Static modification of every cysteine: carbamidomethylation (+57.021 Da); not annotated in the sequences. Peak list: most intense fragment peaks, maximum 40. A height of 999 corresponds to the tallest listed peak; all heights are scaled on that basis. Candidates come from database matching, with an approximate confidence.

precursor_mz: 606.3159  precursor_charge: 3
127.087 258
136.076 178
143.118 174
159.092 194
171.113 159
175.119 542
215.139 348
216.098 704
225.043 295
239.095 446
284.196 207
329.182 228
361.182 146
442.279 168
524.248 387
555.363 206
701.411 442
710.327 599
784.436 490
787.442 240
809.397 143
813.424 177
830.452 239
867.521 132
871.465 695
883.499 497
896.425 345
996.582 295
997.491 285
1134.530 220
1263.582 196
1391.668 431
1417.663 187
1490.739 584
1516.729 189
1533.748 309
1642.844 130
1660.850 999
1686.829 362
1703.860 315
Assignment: LGIVK(carb)EHTSVWYADR (fairly high)
Mods: carbamylation on K5
Elemental formula: C82H125N23O24
Precursor mass error: -0.5 ppm
Explained intensity: 40%
Cleavages seen: 12 of 14
Protein match: Small ribosomal subunit protein uS3 (rpsC, Q9HWE1)
Observed mass: 1815.926 Da
Marked peaks:
- 136.08: imm Y
- 143.12: a2+
- 159.09: imm W
- 171.11: b2+
- 175.12: y1+
- 284.20: b3+
- 361.18: y3+
- 524.25: y4+
- 710.33: y5+
- 809.40: y6+
- 896.43: y7+
- 997.49: y8+
- 1134.53: y9+
- 1263.58: y10+
- 1417.66: y11-NH3+
- 1516.73: y12-NH3+
- 1533.75: y12+
- 1642.84: b14+
- 1686.83: y14-NH3+
- 1703.86: y14+

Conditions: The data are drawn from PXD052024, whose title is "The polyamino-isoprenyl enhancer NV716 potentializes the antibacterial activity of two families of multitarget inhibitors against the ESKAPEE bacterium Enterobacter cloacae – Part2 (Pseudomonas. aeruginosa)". Organism(s): Pseudomonas aeruginosa BWHPSA046. Sample conditions: strain: PAO1; material: total cell lysate; extract: streptavidin enrichment of desthiobiotin-clicked proteins. The digestion used trypsin. Analysis was carried out on Q Exactive Plus. Charge deconvolution was applied to those fragments whose charge was readable.